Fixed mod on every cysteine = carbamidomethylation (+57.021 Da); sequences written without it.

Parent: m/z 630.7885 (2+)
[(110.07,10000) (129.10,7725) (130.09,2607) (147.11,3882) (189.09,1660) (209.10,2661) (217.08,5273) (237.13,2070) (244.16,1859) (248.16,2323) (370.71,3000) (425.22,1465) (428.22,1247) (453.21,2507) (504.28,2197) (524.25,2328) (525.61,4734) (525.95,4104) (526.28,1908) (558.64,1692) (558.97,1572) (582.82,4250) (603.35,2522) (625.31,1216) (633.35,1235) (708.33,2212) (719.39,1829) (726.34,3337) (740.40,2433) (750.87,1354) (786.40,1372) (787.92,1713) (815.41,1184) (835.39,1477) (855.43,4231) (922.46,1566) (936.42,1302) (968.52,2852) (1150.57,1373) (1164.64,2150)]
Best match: ACDVTADMHIK, probability 60%
Marked peaks:
- 110.07: imm(H)
- 129.10: y1-H2O
- 130.09: y1-NH3
- 147.11: y1
- 625.31: y5-H2O
- 815.41: y7
Likely also present: SEVHATTPVLDHVNAATK (3+), giving b2 217.08, y2 248.16, b4 453.21, y5 504.28, b5 524.25, y6 603.35, b7 726.34, y7 740.40, y8 855.43, b9 922.46, y9 968.52, b11 1150.57, y11 1164.64

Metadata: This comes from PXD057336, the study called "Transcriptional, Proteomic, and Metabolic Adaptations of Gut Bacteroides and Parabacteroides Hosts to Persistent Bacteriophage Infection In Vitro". The peptides come from proteins digested with trypsin. Fragmentation was carried out by HCD, with Orbitrap Exploris 480 as the instrument.